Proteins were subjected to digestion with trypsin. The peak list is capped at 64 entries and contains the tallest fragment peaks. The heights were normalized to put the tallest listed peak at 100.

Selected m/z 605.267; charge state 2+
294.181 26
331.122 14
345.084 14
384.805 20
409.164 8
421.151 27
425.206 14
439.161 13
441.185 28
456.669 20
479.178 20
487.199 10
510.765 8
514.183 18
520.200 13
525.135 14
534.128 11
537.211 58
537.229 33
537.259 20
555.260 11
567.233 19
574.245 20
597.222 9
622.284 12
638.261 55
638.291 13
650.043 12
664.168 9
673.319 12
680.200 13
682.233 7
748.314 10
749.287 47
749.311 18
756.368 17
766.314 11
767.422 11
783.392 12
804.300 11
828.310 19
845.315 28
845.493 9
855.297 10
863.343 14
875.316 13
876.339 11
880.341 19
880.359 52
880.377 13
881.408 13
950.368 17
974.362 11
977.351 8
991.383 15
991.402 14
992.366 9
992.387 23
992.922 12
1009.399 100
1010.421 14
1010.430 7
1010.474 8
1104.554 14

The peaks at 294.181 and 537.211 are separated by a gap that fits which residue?
Observed 243.030, residue mass 243.030, matched to tyrosine (Y) with phosphorylation.

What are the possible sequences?
- SLENQTY(ph)FK (confidence 0.99)

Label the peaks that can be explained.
{"294.181": "y2 +FK", "537.211": "y3 +Y(ph)", "638.261": "y4 +T", "766.314": "y5 +Q", "880.359": "y6 +N", "1009.399": "y7 +E", "673.319": "b6", "748.314": "y5-H2O", "749.287": "y5-NH3", "863.343": "y6-NH3", "991.383": "y7-H2O", "992.366": "y7-NH3"}